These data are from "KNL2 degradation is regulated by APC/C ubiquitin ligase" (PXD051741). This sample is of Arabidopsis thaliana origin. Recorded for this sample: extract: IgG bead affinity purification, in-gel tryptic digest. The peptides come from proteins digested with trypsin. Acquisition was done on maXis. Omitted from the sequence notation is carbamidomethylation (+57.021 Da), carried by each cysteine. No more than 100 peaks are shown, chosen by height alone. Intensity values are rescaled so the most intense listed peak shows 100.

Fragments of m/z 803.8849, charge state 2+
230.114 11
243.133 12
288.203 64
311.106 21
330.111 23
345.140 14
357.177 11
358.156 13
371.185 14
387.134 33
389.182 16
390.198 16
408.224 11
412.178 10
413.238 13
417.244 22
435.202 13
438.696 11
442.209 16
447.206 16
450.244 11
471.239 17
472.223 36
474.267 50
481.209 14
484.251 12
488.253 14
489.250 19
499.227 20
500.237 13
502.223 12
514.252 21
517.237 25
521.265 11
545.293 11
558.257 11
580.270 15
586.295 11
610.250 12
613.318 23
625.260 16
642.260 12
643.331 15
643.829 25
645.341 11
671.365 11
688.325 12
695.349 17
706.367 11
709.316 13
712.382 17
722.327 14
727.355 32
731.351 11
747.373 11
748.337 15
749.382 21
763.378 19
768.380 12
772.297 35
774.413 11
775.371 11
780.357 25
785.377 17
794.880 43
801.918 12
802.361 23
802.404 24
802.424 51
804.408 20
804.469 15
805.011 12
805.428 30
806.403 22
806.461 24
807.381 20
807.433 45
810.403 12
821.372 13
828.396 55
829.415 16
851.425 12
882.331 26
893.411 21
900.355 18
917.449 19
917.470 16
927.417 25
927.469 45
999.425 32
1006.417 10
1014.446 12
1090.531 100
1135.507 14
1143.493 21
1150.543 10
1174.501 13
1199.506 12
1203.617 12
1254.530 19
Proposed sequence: QAM(ox)GIYVTNYQFR
Est. probability: 0.99
Mods: oxidation on M3
Molecular formula: C72H107N19O21S
Theoretical neutral mass: 1605.7610 Da
Mass error: -3.6 ppm
Matched intensity: 24%
Cleavages seen: 7 of 12
Observed mass: 1605.755 Da
Marked peaks: y8 (1090.531), y6 (828.396), y7 (927.469), p-18^2 (794.880), b4-17 (387.134), y5 (727.355), b5 (517.237), b3-17 (330.111), y4 (613.318), b5-18 (499.227), a5 (489.250), M(ox)GIY internal (481.209), y9 (1203.617), y6-18 (810.403), y12-17^2 (731.351), y3 (450.244)